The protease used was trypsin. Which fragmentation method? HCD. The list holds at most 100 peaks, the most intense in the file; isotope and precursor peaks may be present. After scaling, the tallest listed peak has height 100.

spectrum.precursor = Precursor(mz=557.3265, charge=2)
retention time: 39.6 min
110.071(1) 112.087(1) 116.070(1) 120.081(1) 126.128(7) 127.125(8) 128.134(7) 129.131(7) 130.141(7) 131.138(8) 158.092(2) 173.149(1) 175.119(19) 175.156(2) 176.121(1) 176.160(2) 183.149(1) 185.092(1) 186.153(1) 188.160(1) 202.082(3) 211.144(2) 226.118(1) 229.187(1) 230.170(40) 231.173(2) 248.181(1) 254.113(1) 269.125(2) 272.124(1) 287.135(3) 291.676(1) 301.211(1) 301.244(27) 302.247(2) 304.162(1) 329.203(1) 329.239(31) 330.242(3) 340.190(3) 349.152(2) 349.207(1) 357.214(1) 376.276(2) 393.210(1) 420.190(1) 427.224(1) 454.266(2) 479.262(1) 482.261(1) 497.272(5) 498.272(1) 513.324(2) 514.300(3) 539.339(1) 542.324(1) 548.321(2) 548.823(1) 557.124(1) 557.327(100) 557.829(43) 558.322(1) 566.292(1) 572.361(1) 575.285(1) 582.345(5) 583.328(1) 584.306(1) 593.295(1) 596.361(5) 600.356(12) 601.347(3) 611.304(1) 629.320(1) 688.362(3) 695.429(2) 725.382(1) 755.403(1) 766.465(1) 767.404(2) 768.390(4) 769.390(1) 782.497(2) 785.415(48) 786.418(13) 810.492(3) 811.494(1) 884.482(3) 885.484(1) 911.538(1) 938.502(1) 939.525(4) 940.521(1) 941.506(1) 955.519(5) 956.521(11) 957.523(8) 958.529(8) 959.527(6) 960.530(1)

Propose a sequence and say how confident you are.
[TMT6plex]-VPSSPLER
Estimated confidence: firm
Other possibilities: none found

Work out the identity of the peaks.
112.087 [imm R-NH3], 126.128 [tag reporter], 127.125 [tag reporter], 128.134 [tag reporter], 129.131 [tag reporter], 130.141 [tag reporter], 131.138 [tag reporter], 158.092 [y1-NH3], 175.119 [y1], 176.121 [y1 13C], 183.149 [internal PL-CO], 185.092 [internal PS], 211.144 [internal PL], 230.170 [intact tag], 231.173 [intact tag 13C], 254.113 [internal PSS-H2O], 272.124 [internal PSS], 287.135 [y2-NH3], 301.244 [a1], 302.247 [a1 13C], 304.162 [y2], 329.239 [b1], 330.242 [b1 13C], 393.210 [y7²⁺], 482.261 [internal PSSPL], 497.272 [y4-NH3], 498.272 [y4-NH3 13C], 513.324 [b3], 514.300 [y4], 548.321 [prec-H2O²⁺], 548.823 [prec-H2O²⁺ 13C], 557.327 [prec²⁺], 557.829 [prec²⁺ 13C], 572.361 [a4], 582.345 [b4-H2O], 584.306 [y5-NH3], 600.356 [b4], 611.304 [internal PSSPLE], 688.362 [y6], 767.404 [y7-H2O], 768.390 [y7-NH3], 769.390 [y7-NH3 13C], 782.497 [a6], 785.415 [y7], 786.418 [y7 13C], 810.492 [b6], 811.494 [b6 13C]

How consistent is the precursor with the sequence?
m/z (calc) = 557.3269; error = -0.7 ppm.